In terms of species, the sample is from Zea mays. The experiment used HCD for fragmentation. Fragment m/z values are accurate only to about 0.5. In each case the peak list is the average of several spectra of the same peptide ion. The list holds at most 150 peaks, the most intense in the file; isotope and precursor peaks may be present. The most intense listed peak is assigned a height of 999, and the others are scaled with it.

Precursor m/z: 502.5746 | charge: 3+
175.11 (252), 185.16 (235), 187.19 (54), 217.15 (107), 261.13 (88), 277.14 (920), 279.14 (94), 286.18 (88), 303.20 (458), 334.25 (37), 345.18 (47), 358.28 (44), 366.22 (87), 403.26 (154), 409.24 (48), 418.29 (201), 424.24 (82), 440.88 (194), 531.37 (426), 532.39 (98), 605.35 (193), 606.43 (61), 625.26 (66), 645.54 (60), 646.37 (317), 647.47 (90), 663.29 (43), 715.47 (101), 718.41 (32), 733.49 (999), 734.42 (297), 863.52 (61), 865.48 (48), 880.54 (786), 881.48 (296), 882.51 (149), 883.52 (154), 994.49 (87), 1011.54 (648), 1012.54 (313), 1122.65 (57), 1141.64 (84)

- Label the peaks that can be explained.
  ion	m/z
y2+ +RK	303.20
y3+ +D	418.29
y4+ +I	531.37
y5+ +D	646.37
y6+ +S	733.49
y7+ +F	880.54
y7++	440.88
y8+ +M	1011.54
b3+ +AFF	366.22
y2-NH3+	286.18
y6-H2O++	358.28
y7-NH3+	863.52
y8-NH3+	994.49
y9-H2O+	1122.65
y10-H2O+++ or y10-NH3+++	424.24
y4+ isotope	532.39
y5+ isotope	647.47
y6+ isotope	734.42
y7+ isotope	881.48
y8+ isotope	1012.54

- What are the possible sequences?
    AFFEMFSDIDRK: confident

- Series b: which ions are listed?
  b3.

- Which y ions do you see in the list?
  y2, y3, y4, y5, y6, y7 and y8.

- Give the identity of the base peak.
  The ion at m/z 733.49 is y6+, corresponding to the last 6 residues (SDIDRK), charge 1+.